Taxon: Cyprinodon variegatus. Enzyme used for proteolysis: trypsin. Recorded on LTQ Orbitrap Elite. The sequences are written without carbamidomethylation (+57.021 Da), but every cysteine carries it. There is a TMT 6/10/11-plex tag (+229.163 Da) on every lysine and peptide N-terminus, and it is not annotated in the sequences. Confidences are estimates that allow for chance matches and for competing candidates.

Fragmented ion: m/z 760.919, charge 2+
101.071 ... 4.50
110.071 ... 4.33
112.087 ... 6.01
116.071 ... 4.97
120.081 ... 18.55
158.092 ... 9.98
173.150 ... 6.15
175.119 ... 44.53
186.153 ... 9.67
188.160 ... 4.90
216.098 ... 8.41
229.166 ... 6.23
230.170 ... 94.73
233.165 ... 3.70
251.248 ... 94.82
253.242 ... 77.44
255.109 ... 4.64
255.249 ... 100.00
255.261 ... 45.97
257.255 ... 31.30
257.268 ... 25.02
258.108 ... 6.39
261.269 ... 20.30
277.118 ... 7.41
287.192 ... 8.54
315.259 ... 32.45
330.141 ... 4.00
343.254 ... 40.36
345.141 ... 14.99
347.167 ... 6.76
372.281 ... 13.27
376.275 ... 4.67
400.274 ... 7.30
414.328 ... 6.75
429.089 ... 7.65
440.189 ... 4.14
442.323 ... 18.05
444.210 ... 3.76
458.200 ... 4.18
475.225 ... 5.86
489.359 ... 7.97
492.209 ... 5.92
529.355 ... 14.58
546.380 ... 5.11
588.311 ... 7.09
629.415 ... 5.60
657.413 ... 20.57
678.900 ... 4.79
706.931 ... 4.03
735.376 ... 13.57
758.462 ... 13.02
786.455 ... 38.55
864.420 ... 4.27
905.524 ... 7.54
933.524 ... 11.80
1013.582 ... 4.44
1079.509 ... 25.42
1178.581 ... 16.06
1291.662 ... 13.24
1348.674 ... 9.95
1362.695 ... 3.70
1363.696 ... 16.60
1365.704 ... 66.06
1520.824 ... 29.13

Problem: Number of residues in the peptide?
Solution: Number of residues: 11.

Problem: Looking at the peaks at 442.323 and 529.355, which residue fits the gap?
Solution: Gap 87.032: serine (S), residue mass 87.032.

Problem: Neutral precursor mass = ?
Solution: It is 1519.823 Da, since (m/z − 1.00728) × 2 gives that value.

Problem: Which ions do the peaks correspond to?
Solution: {"230.170": "intact tag", "175.119": "y(1)", "343.254": "b(1)", "786.455": "b(5)", "315.259": "a(1)", "1520.824": "parent", "1079.509": "y(9)", "657.413": "b(4)", "120.081": "imm. F", "442.323": "b(2)", "1178.581": "y(10)", "345.141": "SQE internal", "529.355": "b(3)", "735.376": "y(6)", "758.462": "a(5)", "933.524": "b(6)", "158.092": "y(1)-17", "905.524": "a(6)", "588.311": "y(5)", "347.167": "y(3)", "414.328": "a(2)", "112.087": "imm. R-17", "492.209": "SQEF internal", "475.225": "y(4)", "629.415": "a(4)", "101.071": "imm. Q", "864.420": "y(7)", "458.200": "y(4)-17", "330.141": "y(3)-17", "444.210": "VSQE internal"}

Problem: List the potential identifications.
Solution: LVSQEFLQGDR
Assignment confidence: confident
Could also be: none close

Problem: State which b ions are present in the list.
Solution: b1, b2, b3, b4, b5 and b6.

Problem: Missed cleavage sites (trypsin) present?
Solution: No.

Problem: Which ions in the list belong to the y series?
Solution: y1, y3, y4, y5, y6, y7, y9 and y10.